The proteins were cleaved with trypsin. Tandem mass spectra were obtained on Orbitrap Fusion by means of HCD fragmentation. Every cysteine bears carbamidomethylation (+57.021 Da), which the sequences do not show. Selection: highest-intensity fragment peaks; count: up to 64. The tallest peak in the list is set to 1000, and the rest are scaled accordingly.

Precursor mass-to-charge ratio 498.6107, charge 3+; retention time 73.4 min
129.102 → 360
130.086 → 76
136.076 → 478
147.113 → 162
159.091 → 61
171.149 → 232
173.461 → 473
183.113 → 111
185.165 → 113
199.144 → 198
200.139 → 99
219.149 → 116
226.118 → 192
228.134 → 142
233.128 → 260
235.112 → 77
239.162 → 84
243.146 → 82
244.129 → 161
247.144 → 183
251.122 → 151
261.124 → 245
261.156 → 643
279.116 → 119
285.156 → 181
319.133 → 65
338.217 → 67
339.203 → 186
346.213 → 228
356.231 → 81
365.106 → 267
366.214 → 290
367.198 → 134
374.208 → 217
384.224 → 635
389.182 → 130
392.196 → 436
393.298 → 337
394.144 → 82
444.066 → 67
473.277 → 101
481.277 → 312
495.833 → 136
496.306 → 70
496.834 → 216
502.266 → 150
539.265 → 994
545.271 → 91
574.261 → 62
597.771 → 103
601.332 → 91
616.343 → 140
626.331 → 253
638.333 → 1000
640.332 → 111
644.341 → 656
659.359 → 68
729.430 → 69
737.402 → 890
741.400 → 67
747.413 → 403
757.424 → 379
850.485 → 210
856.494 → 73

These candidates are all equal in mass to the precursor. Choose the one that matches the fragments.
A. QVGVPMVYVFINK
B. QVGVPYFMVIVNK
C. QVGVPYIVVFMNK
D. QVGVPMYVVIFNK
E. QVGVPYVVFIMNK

C, sequence QVGVPYIVVFMNK.

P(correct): 0.99
Interpreted peaks:
| m/z | ion |
|---|---|
| 147.113 | y1 |
| 261.156 | y2 |
| 392.196 | y3 |
| 539.265 | y4 |
| 638.333 | y5 |
| 737.402 | y6 |
| 850.485 | y7 |
| 228.134 | b2 |
| 285.156 | b3 |
| 384.224 | b4 |
| 481.277 | b5 |
| 644.341 | b6 |
| 757.424 | b7 |
| 856.494 | b8 |
| 129.102 | y1-H2O |
| 130.086 | y1-NH3 |
| 243.146 | y2-H2O |
| 244.129 | y2-NH3 |
| 366.214 | b4-H2O |
| 367.198 | b4-NH3 |
| 626.331 | b6-H2O |
| 200.139 | a2 |
| 356.231 | a4 |
| 616.343 | a6 |
| 729.430 | a7 |
| 747.413 | precursor++ |
| 171.149 | internal-VV-CO |
| 199.144 | internal-VV |
| 219.149 | internal-VF-CO |
| 233.128 | internal-PY-CO |
| 247.144 | internal-VF |
| 251.122 | internal-FM-CO |
| 261.124 | internal-PY |
| 279.116 | internal-FM |
| 346.213 | internal-VVF |
| 374.208 | internal-PYI |
| 473.277 | internal-VPYI |
| 136.076 | imm. Y |